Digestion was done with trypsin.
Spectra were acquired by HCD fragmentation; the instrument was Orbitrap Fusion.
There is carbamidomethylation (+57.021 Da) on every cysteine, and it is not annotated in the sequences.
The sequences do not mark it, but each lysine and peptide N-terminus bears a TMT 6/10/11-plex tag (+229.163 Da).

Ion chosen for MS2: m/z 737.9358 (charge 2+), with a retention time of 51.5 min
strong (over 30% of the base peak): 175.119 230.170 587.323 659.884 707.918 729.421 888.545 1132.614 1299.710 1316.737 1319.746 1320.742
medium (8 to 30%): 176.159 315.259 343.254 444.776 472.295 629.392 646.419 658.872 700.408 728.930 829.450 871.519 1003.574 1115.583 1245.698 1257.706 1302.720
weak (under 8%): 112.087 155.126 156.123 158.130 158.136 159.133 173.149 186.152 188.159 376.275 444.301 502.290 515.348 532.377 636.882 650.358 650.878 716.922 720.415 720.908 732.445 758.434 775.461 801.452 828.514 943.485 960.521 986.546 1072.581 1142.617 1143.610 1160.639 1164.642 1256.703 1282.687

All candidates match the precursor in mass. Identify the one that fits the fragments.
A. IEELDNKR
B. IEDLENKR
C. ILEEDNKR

Best fit: B
Matched b and y ions per candidate: 11 for A, 16 for B and 8 for C.

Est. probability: 0.99
Labelled peaks: 230.170 = intact tag, 729.421 = parent-NH3^2+, 888.545 = y5, 587.323 = b3, 175.119 = y1, 1132.614 = y7, 444.776 = y5^2+, 315.259 = a1, 646.419 = y3, 829.450 = b5, 1003.574 = y6, 343.254 = b1, 871.519 = y5-NH3, 629.392 = y3-NH3, 728.930 = parent-H2O^2+, 700.408 = b4, 1115.583 = y7-NH3, 472.295 = b2, 650.878 = b7^2+, 502.290 = y6^2+, 943.485 = b6, 986.546 = y6-NH3, 532.377 = y2, 444.301 = a2, 801.452 = a5, 758.434 = y4-NH3, 515.348 = y2-NH3, 112.087 = imm R-NH3, 775.461 = y4